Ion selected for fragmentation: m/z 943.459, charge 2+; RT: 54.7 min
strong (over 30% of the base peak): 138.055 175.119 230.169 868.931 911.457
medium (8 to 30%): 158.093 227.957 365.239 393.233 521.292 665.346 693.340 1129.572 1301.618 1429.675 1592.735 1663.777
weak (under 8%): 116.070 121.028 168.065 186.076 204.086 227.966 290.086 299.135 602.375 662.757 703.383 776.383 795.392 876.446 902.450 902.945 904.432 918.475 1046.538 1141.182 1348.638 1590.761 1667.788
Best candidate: [TMT6plex]-YQGDM[Oxidation]QSQTQWLR
Confidence: confident, 99%
Modifications: a TMT 6/10/11-plex tag on the N-terminus and oxidation on M5
Chemical formula: C78[13C]4H125N22[15N]O26S
Theoretical neutral mass: 1884.8991 Da
Share of listed intensity explained: 61%
Bond coverage: 7 of 12
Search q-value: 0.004
From protein: Tiggrin (Tig, Q9VMD9)
Organism: Drosophila melanogaster
Precursor neutral mass: 1884.903 Da
Residues the ladder does not order: G3-D4, S7-Q8, T9-L12
What each peak is:
y1: 175.119
y5: 703.383
y7: 918.475
y8: 1046.538
b1: 393.233
b2: 521.292
b4: 693.340
y1-NH3: 158.093
y9-CH4SO: 1129.572
y11-CH4SO: 1301.618
y12-CH4SO: 1429.675
b6-CH4SO: 904.432
b10-CH4SO: 1348.638
a1: 365.239
a4: 665.346
precursor-CH4SO(2+): 911.457
cleaved tag: 230.169

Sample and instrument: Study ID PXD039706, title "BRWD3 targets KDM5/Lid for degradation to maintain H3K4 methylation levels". The origin of the sample is Drosophila melanogaster. Experimental condition: material: embryos; time: 18-24 h after egg laying; extract: anti-HA immunoprecipitation; mixed conditions: BRWD3-HA IP and Oregon-R control IP, 3 replicates each. For digestion, trypsin was used. For these measurements the instrument was Orbitrap Fusion and fragmentation was done by HCD.